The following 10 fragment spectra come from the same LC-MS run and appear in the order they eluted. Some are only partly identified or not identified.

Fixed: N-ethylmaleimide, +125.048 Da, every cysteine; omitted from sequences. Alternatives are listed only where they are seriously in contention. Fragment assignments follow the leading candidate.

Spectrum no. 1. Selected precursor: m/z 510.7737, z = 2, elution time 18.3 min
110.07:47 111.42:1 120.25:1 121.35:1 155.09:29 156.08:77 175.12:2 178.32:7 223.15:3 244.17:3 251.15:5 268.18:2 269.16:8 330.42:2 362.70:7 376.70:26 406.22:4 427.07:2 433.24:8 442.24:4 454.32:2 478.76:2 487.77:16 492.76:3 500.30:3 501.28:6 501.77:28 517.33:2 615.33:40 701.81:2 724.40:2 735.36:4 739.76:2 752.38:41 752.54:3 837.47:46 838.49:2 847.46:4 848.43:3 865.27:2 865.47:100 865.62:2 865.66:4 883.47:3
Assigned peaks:
y(1) +H 156.08
y(2) +I 269.16
y(3) +H 406.22
b(4) 500.30
b(5) +D 615.33
b(6) +H 752.38
b(6)++ 376.70
b(7) +I 865.47
b(7)++ 433.24
y(2)-H2O 251.15
b(6)-NH3 735.36
b(7)-H2O 847.46
a(6) 724.40
a(7) 837.47
p-H2O++ 501.77
imm H 110.07
Leading candidate: RVLMDHIH
Reliability: very likely
PTMs: none
Chemical formula: C44H73N15O11S
Bonds covered: 4 of 7
Peptide ends: one end was not made by the enzyme
Residues whose order the peaks leave open: R1-M4

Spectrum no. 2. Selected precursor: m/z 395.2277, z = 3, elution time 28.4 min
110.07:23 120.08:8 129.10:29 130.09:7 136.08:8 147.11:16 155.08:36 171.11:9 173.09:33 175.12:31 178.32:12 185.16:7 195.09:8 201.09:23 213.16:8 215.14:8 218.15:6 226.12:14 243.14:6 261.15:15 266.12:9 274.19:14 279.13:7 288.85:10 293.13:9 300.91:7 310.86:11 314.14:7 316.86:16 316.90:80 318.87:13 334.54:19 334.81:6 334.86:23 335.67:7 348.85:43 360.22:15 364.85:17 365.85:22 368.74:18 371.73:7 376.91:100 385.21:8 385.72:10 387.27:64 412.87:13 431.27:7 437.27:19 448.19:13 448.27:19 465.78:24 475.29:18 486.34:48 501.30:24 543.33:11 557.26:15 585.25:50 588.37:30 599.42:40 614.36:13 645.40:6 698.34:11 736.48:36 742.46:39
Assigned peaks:
y(1) +R 175.12
y(2) +V 274.19
y(3) +L 387.27
y(4) +V 486.34
y(5) +L 599.42
y(6) +H 736.48
y(6)++ 368.74
y(7)++ +H 437.27
y(8)++ +G 465.78
y(8)+++ 310.86
y(9)++ +A 501.30
y(9)+++ 334.54
b(5) 448.19
b(6) +H 585.25
b(6)++ 293.13
b(7) +L 698.34
a(2) 155.08
a(3) 226.12
a(6) 557.26
internal AGH 266.12
imm H 110.07
Leading candidate: [-18.0106]-EAAGHHLVLVR
Reliability: likely

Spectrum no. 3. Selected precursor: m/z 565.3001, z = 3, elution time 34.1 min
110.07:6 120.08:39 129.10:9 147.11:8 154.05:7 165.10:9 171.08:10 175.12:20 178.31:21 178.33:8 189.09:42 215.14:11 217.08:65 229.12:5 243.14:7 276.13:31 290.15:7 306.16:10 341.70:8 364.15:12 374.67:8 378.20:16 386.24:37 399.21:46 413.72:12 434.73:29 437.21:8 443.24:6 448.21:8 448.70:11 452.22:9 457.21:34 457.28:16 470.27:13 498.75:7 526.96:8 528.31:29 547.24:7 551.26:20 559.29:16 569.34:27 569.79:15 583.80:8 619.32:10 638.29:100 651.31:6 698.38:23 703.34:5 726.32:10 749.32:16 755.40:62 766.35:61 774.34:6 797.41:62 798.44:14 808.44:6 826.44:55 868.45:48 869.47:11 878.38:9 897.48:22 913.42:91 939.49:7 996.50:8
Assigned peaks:
y(1) +K 147.11
y(4) +PAA 386.24
y(5) +A 457.28
y(6) +A 528.31
y(8)++ +T[-18.0106]A 341.70
y(9) +D 797.41
y(9)++ 399.21
y(10) +A 868.45
y(10)++ 434.73
y(11) +A 939.49
y(12) +G 996.50
y(12)++ 498.75
y(17)+++ 526.96
b(4) 470.27
b(5) +V 569.34
b(6) +E 698.38
b(7) +G 755.40
b(7)++ 378.20
b(8) +A 826.44
b(8)++ 413.72
b(9) +A 897.48
b(12)++ +DT[-18.0106]A 583.80
b(13)++ +A 619.32
y(1)-H2O 129.10
b(8)-H2O 808.44
p-H2O+++ 559.29
internal VE 229.12
Leading candidate: DRVVVEGAADT[-18.0106]AAAPAAK
Reliability: toss-up
Competing matches: DRVVVEGAAD[-18.0106]TAAAPAAK, long shot
Localization is not certain.

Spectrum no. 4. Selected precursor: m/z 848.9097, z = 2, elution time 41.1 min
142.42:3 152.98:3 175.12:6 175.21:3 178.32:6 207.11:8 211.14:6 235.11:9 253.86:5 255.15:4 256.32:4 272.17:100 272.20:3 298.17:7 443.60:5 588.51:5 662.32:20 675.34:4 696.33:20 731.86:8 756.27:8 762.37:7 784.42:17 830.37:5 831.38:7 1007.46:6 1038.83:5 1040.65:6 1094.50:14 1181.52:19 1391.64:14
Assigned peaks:
y(1) +R 175.12
y(7) 675.34
y(8) +S 762.37
y(11) +SSA 1007.46
y(12) +S 1094.50
y(13) +S 1181.52
y(15) +PL 1391.64
y(15)++ 696.33
y(16)++ +A 731.86
b(2) +SF 235.11
a(2) 207.11
internal PLS 298.17
Leading candidate: SFAPLSSSSASGSSTPAR
Reliability: very likely
PTMs: none
Chemical formula: C70H113N21O28
Bonds covered: 8 of 17
Peptide ends: one end was not made by the enzyme
Residues whose order the peaks leave open: S1-F2, P4-L5, S8-A10, G12-A17

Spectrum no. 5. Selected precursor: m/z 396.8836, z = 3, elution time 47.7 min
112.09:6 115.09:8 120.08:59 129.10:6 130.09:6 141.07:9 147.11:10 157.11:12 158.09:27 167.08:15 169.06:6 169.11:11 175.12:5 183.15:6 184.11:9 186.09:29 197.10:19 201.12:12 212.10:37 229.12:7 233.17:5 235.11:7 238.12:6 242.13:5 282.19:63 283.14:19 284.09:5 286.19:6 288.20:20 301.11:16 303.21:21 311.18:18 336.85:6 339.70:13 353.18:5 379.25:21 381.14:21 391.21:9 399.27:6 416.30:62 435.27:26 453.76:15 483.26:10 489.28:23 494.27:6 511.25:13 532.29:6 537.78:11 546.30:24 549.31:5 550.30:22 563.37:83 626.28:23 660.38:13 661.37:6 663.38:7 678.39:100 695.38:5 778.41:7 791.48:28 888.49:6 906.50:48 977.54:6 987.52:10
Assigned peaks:
y(1) +K 147.11
y(2) +R 303.21
y(3) +L 416.30
y(4) +F 563.37
y(4)++ 282.19
y(5) +D 678.39
y(5)++ 339.70
y(6) +I 791.48
y(7) +D 906.50
y(7)++ 453.76
y(8) +A 977.54
y(8)++ 489.28
y(9)++ +N 546.30
b(2) +PN 212.10
b(3) +A 283.14
b(5) +DI 511.25
b(6) +D 626.28
y(1)-H2O 129.10
y(1)-NH3 130.09
y(2)-NH3 286.19
y(3)-NH3 399.27
y(5)-H2O 660.38
y(5)-NH3 661.37
y(7)-H2O 888.49
y(9)-NH3++ 537.78
b(4)-NH3 381.14
a(2) 184.11
a(5) 483.26
p-NH3+++ 391.21
internal NA-CO 158.09
internal NA 186.09
internal DI-CO 201.12
internal DI 229.12
internal NAD 301.11
imm R-NH3 112.09
imm F 120.08
Leading candidate: PNADIDFLRK
Reliability: near certain
PTMs: none
Chemical formula: C53H85N15O16
Bonds covered: 9 of 9
From protein: Myosin 5 (FGENESH: predicted gene_17.57, A0A0K3CQS6)
Location: 1822-1831
Residues whose order the peaks leave open: none

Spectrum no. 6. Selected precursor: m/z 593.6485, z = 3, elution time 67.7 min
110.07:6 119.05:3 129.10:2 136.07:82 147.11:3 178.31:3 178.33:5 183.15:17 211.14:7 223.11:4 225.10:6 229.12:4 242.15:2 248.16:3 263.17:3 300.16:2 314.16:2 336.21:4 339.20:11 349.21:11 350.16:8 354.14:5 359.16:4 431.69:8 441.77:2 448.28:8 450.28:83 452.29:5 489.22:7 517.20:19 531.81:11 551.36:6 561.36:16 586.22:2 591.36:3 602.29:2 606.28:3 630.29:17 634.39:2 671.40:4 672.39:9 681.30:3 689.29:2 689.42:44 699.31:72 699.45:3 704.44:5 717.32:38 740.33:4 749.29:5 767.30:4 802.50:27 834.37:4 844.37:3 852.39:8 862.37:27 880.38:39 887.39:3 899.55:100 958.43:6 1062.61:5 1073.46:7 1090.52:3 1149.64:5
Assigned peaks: -
Leading candidate: no reliable match

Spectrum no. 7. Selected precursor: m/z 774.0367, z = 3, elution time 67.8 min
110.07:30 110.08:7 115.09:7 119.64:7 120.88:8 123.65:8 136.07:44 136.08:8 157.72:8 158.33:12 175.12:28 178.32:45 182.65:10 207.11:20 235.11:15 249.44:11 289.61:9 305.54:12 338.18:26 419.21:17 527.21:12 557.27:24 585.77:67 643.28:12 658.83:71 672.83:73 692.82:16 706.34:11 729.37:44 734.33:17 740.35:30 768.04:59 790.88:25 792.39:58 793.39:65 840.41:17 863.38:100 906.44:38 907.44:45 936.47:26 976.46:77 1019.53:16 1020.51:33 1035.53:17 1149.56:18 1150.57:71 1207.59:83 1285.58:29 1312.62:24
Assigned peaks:
y(1) +R 175.12
y(5) 734.33
y(6) +E 863.38
y(7) +L 976.46
y(8)++ +H 557.27
y(9)++ +G 585.77
y(10) +D 1285.58
y(10)++ 643.28
y(11)++ +V 692.82
y(13)++ +PV 790.88
y(14)++ +V 840.41
b(6) 740.35
b(7)++ +P 419.21
b(8) +V 936.47
b(9) +V 1035.53
b(10) +D 1150.57
b(11) +G 1207.59
b(12)++ +H 672.83
b(13)++ +L 729.37
a(2) 115.09
p-H2O+++ 768.04
imm H 110.07
Leading candidate: AACNRVPVVDGHLECMSIR
Reliability: near certain
PTMs: only the fixed ones
Chemical formula: C97H158N30O30S3
Bonds covered: 11 of 18
Peptide ends: one end was not made by the enzyme
Residues whose order the peaks leave open: A1-R5, C15-I18

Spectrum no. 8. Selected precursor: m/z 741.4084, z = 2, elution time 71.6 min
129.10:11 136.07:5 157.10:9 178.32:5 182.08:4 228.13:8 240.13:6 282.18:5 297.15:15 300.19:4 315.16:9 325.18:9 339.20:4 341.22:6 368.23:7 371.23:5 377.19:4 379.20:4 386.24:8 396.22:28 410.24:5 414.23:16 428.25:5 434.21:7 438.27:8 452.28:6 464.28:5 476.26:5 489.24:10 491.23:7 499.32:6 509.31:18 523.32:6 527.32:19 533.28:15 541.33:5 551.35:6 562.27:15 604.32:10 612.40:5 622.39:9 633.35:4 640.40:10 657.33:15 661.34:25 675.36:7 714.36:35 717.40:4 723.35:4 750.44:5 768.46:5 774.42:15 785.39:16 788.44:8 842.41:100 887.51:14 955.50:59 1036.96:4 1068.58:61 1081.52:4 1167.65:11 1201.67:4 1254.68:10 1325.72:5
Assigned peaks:
y(1) +Y 182.08
y(4) +HAV 489.24
y(6) +PA 657.33
y(7) +G 714.36
y(8) +A 785.39
y(9) +G 842.41
y(10) +L 955.50
y(11) +I 1068.58
y(12) +V 1167.65
y(13) +S 1254.68
y(14) +A 1325.72
b(2) +GV 157.10
b(3) +A 228.13
b(4) +S 315.16
b(5) +V 414.23
b(6) +I 527.32
b(7) +L 640.40
b(9) +GA 768.46
b(14) 1201.67
b(4)-H2O 297.15
b(5)-H2O 396.22
b(6)-H2O 509.31
b(7)-H2O 622.39
a(2) 129.10
a(5) 386.24
a(6) 499.32
a(7) 612.40
internal SVI-H2O 282.18
internal SVI 300.19
internal ASVI 371.23
internal PAHA 377.19
internal PAHAV 476.26
imm Y 136.07
Leading candidate: GVASVILGAGPAHAVY
Reliability: near certain
PTMs: none
Chemical formula: C68H108N18O19
Bonds covered: 12 of 15
Peptide ends: one end was not made by the enzyme
Residues whose order the peaks leave open: G1-V2, P11-A12, H13-A14

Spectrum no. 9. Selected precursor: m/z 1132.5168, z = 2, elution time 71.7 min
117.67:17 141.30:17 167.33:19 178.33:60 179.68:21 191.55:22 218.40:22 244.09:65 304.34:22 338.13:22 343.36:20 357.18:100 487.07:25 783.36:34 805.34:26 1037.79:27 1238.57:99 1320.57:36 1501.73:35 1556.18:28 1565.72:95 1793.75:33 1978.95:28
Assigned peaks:
y(10) 1238.57
y(13) +PTE 1565.72
y(13)++ 783.36
y(14) +C 1793.75
b(2) +EN 244.09
b(3) +L 357.18
Leading candidate: ENLICPTEPEYIDM[+15.9949]VNNK picked at isotope +1
Reliability: very likely
PTMs: oxidation on M14
Chemical formula: C97H151N23O35S2
Bonds covered: 5 of 17
Residues whose order the peaks leave open: E1-N2, P6-E8, P9-K18

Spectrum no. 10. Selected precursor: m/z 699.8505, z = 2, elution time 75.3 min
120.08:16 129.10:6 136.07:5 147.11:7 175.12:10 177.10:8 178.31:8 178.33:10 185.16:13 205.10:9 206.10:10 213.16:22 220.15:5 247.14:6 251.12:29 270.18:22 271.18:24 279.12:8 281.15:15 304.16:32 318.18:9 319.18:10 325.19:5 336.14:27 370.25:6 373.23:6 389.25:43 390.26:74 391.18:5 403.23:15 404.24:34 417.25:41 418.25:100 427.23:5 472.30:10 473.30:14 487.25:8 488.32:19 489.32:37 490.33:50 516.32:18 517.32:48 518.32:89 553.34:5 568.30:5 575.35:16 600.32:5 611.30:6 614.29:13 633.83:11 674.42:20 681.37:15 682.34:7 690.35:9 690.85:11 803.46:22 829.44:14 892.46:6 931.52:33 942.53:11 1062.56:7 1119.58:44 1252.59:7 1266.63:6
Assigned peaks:
y(1) +R 175.12
y(4) +TLV 488.32
y(5) +S 575.35
y(6) +V 674.42
y(7) +E 803.46
y(8) +Q 931.52
y(9) +M 1062.56
y(10) +G 1119.58
y(11)++ +F 633.83
b(2) +MF 279.12
b(3) +G 336.14
a(2) 251.12
p-H2O++ 690.35
imm F 120.08
p-H2O++ isotope 690.85
Leading candidate: MFGMQEVSTLVR picked at isotope +1
Reliability: near certain
PTMs: none
Chemical formula: C60H100N16O18S2
Bonds covered: 9 of 11
Residues whose order the peaks leave open: T9-V11

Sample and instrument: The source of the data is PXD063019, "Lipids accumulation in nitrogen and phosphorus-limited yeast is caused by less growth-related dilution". Species listed for the study: Yarrowia lipolytica and Rhodotorula toruloides. The proteins underwent trypsin digestion. Fragmentation was carried out by HCD.